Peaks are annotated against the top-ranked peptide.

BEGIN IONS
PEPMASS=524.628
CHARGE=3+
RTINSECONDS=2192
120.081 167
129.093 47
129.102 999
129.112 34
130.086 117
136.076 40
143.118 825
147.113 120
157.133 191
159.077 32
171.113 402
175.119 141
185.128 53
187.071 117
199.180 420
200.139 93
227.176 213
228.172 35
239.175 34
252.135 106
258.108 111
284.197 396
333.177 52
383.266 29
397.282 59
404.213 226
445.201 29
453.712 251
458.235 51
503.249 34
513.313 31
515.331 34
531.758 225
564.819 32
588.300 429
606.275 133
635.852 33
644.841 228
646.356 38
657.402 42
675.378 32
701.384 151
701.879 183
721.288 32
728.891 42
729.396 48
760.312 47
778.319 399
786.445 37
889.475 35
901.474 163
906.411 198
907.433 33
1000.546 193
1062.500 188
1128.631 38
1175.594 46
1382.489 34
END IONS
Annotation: y1 (147.113), y3 (333.177), y4 (404.213), y6 (606.275), y8 (778.319), y9 (906.411), y9++ (453.712), y10++ (503.249), y11 (1062.500), y11++ (531.758), y12 (1175.594), y12++ (588.300), y13++ (644.841), y14++ (701.384), b2 (171.113), b3 (284.197), b4 (397.282), y1-H2O (129.102), y1-NH3 (130.086), y8-H2O (760.312), y9-NH3++ (445.201), a2 (143.118), int DA-CO (159.077), int DA (187.071), int LL-CO (199.180), int LL (227.176), int VK (228.172), int AGE (258.108), int IIGV (383.266), y14++ isotope (701.879)
Rank 1: GLLIIGVKGDSDAGEK, probability 99%
PTMs: none
Elemental formula: C68H118N18O24
Monoisotopic mass: 1570.8566 Da
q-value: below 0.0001
Residues whose order the peaks leave open: G1-L2, G9-D10, S11-D12, G14-E15

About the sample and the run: The biological source of the sample is Caulobacter vibrioides. The digestion used trypsin. Tandem mass spectra were obtained on Q Exactive Plus by means of HCD fragmentation.